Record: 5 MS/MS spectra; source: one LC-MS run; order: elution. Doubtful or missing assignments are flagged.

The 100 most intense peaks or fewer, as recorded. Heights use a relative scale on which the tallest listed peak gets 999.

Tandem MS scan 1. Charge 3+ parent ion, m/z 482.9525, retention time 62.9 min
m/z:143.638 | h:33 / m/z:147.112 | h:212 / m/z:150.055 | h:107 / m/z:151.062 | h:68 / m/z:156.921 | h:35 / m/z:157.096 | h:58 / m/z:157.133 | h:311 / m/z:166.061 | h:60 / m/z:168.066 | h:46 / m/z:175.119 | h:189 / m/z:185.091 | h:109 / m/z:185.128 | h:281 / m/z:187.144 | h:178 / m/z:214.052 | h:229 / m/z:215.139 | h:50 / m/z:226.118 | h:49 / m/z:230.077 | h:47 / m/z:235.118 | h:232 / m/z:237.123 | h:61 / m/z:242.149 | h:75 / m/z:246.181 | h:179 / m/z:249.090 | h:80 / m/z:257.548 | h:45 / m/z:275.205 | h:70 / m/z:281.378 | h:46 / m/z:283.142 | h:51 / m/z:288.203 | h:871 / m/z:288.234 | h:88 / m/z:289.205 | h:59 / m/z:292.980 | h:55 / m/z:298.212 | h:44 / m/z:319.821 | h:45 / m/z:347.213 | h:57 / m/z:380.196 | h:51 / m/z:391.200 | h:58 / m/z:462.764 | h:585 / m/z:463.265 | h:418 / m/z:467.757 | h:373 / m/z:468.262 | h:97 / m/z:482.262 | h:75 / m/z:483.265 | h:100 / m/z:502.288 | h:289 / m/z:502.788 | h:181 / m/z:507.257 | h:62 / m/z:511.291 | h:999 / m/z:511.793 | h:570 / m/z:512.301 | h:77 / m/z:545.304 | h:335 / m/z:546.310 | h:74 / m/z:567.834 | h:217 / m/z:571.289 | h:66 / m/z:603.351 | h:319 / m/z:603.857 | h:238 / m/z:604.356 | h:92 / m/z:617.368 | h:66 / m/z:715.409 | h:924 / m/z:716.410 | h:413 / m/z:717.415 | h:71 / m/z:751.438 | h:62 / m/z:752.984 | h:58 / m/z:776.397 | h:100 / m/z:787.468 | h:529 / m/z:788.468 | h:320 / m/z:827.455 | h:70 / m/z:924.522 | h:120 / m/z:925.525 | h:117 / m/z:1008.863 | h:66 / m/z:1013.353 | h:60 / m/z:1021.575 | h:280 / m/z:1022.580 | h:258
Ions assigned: 147.112 (y1 +K); 246.181 (y2 +V); 787.468 (y7); 924.522 (y8 +H); 462.764 (y8++); 1021.575 (y9 +P); 511.291 (y9++); 567.834 (y10++ +L); 603.351 (y11++ +A); 242.149 (b3 +GAI); 502.288 (y9-H2O++); 298.212 (int IAL); 463.265 (y8++ isotope); 502.788 (y9-H2O++ isotope); 511.793 (y9++ isotope); 603.857 (y11++ isotope); 604.356 (y11++ 2nd isotope); 788.468 (y7 isotope); 925.525 (y8 isotope); 1022.580 (y9 isotope)
Likeliest peptide: GAIALPHGLGK(cam)EVK (70%)

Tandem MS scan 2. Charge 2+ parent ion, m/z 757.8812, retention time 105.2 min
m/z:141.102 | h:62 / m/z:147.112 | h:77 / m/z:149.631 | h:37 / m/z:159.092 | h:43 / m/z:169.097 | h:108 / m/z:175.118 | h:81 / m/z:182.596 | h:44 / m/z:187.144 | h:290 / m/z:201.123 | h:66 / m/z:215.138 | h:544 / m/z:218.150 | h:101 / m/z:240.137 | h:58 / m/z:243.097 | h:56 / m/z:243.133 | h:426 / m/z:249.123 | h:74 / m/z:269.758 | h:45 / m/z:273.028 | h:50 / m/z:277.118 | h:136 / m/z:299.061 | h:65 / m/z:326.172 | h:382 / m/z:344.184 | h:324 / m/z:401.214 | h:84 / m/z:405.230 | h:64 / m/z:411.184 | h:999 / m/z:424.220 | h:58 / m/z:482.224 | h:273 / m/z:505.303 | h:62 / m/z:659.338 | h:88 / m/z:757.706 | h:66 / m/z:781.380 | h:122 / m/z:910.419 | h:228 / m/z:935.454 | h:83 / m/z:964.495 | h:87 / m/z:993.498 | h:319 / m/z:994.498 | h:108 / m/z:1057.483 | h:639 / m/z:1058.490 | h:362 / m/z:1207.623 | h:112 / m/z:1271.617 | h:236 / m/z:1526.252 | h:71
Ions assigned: 147.112 (y1 +K); 218.150 (y2 +A); 505.303 (y5 +SSL); 781.380 (y7 +EM(ox)); 910.419 (y8 +E); 1057.483 (y9 +F); 1271.617 (y11 +TL); 243.133 (b2 +LE); 344.184 (b3 +T); 201.123 (y2-NH3); 1207.623 (y11-CH4SO); 326.172 (b3-H2O); 215.138 (a2); 249.123 (int FE-CO); 277.118 (int FE); 1058.490 (y9 isotope)
Likeliest peptide: LETLFEEM(ox)SSLAK via the M+1 peak (99%)

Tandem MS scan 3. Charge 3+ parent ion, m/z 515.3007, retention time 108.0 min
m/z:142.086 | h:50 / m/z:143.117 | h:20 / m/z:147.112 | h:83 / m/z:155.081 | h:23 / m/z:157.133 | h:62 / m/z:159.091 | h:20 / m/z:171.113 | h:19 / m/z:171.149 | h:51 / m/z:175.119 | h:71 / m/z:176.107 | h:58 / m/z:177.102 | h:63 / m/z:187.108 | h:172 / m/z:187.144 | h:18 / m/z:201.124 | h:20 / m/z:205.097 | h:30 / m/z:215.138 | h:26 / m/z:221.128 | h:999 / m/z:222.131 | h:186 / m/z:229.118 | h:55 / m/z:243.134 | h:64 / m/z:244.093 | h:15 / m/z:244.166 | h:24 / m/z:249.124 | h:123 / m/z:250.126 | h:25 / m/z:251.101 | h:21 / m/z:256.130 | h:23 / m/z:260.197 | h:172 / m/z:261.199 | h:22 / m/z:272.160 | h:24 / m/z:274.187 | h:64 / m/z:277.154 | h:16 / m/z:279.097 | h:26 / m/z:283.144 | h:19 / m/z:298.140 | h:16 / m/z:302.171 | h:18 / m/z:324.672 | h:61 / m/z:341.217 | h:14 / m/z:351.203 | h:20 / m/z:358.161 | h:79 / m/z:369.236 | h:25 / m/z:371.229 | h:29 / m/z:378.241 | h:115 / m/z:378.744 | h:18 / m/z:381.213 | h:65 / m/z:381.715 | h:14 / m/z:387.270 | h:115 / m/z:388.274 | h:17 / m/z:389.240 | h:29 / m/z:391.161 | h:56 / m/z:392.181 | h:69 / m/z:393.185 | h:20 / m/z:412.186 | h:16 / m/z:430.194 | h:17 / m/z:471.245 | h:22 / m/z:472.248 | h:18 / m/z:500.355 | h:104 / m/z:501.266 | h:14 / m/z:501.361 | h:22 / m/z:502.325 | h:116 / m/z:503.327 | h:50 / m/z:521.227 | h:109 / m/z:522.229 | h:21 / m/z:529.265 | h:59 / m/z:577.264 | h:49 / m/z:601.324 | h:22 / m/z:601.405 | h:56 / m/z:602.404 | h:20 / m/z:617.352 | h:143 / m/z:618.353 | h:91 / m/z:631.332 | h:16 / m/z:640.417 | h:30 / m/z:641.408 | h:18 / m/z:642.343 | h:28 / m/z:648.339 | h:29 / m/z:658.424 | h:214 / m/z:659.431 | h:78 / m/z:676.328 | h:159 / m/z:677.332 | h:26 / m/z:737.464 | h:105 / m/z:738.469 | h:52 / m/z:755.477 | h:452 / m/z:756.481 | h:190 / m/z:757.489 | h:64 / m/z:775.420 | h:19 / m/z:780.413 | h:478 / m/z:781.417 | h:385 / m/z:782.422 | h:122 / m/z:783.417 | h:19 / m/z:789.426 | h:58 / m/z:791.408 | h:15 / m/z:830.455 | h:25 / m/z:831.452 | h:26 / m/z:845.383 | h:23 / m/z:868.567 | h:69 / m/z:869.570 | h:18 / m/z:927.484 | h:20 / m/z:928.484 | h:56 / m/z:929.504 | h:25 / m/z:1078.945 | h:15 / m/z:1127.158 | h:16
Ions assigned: 175.119 (y1 +R); 274.187 (y2 +V); 387.270 (y3 +I); 500.355 (y4 +I); 601.405 (y5 +T); 658.424 (y6 +G); 755.477 (y7 +P); 378.241 (y7++); 868.567 (y8 +L); 205.097 (b2 +FG); 391.161 (b4 +GE); 577.264 (b5 +K(cm)); 676.328 (b6 +V); 640.417 (y6-H2O); 737.464 (y7-H2O); 369.236 (y7-H2O++); 177.102 (a2); 648.339 (a6); 244.093 (int GGE); 256.130 (int PGT); 272.160 (int GTI); 430.194 (int GGEK(cm)); 378.744 (y7++ isotope); 388.274 (y3 isotope); 501.361 (y4 isotope); 602.404 (y5 isotope); 659.431 (y6 isotope); 677.332 (b6 isotope); 738.469 (y7-H2O isotope); 756.481 (y7 isotope); 757.489 (y7 2nd isotope); 869.570 (y8 isotope)
Likeliest peptide: FGGEK(cm)VLPGTIIVR (75%)

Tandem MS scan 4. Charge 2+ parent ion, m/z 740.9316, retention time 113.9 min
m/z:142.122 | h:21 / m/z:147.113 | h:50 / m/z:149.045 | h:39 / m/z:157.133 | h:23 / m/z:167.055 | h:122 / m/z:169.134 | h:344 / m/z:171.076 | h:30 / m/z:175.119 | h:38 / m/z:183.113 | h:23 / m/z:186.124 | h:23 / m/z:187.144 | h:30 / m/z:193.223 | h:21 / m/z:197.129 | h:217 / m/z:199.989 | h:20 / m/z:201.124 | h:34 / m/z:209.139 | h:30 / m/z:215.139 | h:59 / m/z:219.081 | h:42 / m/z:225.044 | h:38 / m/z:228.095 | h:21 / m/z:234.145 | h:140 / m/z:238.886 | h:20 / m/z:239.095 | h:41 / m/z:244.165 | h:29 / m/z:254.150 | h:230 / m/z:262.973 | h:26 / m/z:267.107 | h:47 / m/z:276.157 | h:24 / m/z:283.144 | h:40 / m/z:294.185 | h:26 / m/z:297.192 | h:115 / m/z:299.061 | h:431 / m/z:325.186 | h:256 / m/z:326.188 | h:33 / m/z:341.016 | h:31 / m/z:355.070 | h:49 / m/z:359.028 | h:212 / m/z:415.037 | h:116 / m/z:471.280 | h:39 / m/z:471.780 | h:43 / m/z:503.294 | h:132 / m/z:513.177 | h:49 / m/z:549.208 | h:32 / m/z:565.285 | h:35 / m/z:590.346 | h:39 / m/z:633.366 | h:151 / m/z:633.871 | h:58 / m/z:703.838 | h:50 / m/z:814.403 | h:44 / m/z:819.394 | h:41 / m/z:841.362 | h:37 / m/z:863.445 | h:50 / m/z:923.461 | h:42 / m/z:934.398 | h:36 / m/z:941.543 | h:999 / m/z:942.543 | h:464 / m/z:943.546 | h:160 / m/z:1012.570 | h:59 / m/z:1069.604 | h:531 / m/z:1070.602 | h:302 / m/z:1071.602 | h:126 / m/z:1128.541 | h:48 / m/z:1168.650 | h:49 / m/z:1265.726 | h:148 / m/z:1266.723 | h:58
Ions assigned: 175.119 (y1 +R); 503.294 (y5); 941.543 (y9); 471.280 (y9++); 1012.570 (y10 +A); 1069.604 (y11 +G); 1265.726 (y13 +PV); 633.366 (y13++); 215.139 (b2 +LT); 197.129 (b2-H2O); 294.185 (b3-H2O); 187.144 (a2); 254.150 (int PVG); 325.186 (int PVGA); 326.188 (int PVGA isotope); 471.780 (y9++ isotope); 633.871 (y13++ isotope); 942.543 (y9 isotope); 943.546 (y9 2nd isotope); 1070.602 (y11 isotope); 1071.602 (y11 2nd isotope); 1266.723 (y13 isotope)
Likeliest peptide: LTPVGAPELVGSALR via the M+1 peak (99%)

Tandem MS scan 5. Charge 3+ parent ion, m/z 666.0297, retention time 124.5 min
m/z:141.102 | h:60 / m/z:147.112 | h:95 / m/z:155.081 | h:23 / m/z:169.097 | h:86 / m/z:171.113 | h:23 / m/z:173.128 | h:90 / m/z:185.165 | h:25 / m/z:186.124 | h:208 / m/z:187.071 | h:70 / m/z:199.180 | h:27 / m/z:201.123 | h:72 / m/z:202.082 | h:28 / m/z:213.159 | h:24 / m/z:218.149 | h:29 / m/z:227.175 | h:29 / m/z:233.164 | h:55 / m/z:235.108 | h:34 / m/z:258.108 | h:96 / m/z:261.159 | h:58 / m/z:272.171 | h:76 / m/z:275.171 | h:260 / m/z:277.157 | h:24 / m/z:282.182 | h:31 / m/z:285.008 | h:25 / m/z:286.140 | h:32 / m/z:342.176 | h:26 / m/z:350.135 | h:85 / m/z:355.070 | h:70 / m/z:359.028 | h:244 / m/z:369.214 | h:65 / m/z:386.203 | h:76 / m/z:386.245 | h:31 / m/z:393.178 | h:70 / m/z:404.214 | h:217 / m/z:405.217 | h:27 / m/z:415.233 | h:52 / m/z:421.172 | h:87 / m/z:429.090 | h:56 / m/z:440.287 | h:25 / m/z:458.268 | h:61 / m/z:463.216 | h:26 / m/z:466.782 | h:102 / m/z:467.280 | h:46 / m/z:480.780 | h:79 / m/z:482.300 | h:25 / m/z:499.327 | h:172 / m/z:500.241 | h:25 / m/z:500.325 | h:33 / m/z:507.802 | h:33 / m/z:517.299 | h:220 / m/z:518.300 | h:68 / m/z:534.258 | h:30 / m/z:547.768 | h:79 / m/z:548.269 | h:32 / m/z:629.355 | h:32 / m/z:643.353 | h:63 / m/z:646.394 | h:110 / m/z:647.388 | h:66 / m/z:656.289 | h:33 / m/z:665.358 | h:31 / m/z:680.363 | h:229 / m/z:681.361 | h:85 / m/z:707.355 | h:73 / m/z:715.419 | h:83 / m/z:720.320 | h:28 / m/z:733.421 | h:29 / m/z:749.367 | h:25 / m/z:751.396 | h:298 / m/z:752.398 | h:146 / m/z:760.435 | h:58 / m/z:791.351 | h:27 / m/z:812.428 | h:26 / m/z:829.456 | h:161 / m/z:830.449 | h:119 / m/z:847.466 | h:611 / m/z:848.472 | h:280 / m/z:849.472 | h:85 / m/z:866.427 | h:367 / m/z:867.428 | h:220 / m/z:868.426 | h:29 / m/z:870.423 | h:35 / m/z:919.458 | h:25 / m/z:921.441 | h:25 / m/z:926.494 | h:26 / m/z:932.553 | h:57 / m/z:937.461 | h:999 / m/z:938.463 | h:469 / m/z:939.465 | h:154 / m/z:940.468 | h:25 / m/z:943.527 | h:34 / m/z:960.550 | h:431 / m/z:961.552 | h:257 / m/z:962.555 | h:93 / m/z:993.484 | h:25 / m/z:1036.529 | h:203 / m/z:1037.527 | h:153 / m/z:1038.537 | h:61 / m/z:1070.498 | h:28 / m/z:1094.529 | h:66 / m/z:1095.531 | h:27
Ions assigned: 147.112 (y1 +K); 218.149 (y2 +A); 275.171 (y3 +G); 404.214 (y4 +E); 517.299 (y5 +L); 680.363 (y6 +Y); 751.396 (y7 +A); 866.427 (y8 +D); 937.461 (y9 +A); 1036.529 (y10 +V); 201.123 (b2 +SI); 386.245 (b3 +K(cam)); 499.327 (b4 +L); 646.394 (b5 +F); 733.421 (b6 +S); 847.466 (b7 +N); 960.550 (b8 +L); 480.780 (b8++); 386.203 (y4-H2O); 919.458 (y9-H2O); 369.214 (b3-NH3); 482.300 (b4-NH3); 715.419 (b6-H2O); 829.456 (b7-H2O); 415.233 (b7-H2O++); 943.527 (b8-NH3); 173.128 (a2); 932.553 (a8); 171.113 (int VA); 185.165 (int LV-CO); 187.071 (int AD); 202.082 (int SN); 213.159 (int LV); 233.164 (int LF-CO); 235.108 (int FS); 258.108 (int ADA); 261.159 (int LF); 277.157 (int YL); 286.140 (int VAD); 350.135 (int DAY); 421.172 (int ADAY); 463.216 (int DAYL); 405.217 (y4 isotope); 500.325 (b4 isotope); 518.300 (y5 isotope); 681.361 (y6 isotope); 752.398 (y7 isotope); 848.472 (b7 isotope); 849.472 (b7 2nd isotope); 867.428 (y8 isotope); 868.426 (y8 2nd isotope); 938.463 (y9 isotope); 939.465 (y9 2nd isotope); 940.468 (y9 3rd isotope); 961.552 (b8 isotope); 962.555 (b8 2nd isotope); 1037.527 (y10 isotope); 1038.537 (y10 2nd isotope)
Likeliest peptide: SIK(cam)LFSNLVADAYLEGAK (75%)

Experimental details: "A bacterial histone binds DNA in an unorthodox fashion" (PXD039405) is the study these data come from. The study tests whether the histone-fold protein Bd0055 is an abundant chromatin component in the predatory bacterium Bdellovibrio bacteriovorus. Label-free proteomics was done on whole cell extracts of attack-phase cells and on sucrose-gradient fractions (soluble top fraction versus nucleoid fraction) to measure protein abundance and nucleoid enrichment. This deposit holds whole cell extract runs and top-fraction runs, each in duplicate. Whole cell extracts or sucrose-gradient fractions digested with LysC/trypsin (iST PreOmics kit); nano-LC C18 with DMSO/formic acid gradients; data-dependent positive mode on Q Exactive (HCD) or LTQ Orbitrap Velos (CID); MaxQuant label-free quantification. Recorded for this sample: organism: Bdellovibrio bacteriovorus; material: cells; extract: whole cell extract; method: Q Exactive, HCD, 120 min gradient. The sample was digested using trypsin. Acquired with HCD fragmentation.